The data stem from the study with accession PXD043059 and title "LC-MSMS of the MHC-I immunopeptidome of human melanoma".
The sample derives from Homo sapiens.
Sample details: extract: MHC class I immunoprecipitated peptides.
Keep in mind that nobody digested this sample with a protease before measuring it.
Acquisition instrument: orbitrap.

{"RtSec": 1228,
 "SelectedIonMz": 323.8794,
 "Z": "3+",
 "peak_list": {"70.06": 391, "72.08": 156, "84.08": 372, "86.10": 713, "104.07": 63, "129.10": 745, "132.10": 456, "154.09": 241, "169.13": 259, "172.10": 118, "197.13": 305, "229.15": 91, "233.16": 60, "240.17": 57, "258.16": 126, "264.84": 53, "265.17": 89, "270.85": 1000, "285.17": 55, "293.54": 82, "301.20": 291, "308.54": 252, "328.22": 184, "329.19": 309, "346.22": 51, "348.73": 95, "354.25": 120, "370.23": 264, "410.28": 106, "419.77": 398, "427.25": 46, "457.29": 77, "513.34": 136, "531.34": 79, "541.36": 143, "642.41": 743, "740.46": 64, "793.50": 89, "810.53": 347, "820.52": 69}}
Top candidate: RTAKGKPVL
Chance of being right: 99%
Mods: none
Chemical formula: C43H80N14O11
Calculated mass: 968.6131 Da
Bonds covered: 6 of 8
Order not shown by the fragments: R1-T2, G5-K6
Ion assignments: 70.06 = imm. P; 72.08 = imm. V; 84.08 = imm. K-17; 86.10 = imm. L/I; 132.10 = y1; 169.13 = int PV-28; 197.13 = int PV; 229.15 = b4^2; 258.16 = b2; 301.20 = a3; 328.22 = y3; 329.19 = b3; 370.23 = b7^2; 419.77 = b8^2; 457.29 = b4; 513.34 = y5; 642.41 = b6; 820.52 = b8-18